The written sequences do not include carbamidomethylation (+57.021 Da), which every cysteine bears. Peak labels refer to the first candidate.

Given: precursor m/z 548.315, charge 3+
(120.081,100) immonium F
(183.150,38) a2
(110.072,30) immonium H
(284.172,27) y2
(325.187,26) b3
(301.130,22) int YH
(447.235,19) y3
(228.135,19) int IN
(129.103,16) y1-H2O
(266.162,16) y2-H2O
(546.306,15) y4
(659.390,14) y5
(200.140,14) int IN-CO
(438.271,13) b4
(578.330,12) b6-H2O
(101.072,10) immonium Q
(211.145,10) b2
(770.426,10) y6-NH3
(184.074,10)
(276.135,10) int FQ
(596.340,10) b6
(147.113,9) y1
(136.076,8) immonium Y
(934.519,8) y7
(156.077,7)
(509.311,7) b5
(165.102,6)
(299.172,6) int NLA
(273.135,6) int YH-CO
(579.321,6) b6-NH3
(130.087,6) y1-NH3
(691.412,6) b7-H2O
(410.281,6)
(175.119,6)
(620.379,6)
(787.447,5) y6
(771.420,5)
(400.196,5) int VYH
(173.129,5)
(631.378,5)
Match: PINLASLFQLVYHK (99%)
Elemental formula: C79H123N19O19
Share of listed intensity explained: 90%
Cleavages seen: 12 of 13
From protein: Arid/bright domain-containing protein (NCU05891, Q7S517)
Residues the ladder does not order: P1-I2

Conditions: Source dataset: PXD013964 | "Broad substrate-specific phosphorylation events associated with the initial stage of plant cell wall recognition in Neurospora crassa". Sampled organism(s): Neurospora crassa. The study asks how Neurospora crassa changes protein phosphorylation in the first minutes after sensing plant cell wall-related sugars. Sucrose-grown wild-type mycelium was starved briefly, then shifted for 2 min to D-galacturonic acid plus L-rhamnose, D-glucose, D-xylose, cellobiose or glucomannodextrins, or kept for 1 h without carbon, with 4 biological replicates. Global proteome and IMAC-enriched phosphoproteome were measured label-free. Sample details: strain: FGSC 2489; genotype: wild type; medium: Vogel's salts, pre-grown on 2% sucrose; treatment: D-galacturonic acid + L-rhamnose; dose: 1 mM each; time: 2 minute. Enzymatic digestion was performed using trypsin. These spectra were measured on Q Exactive.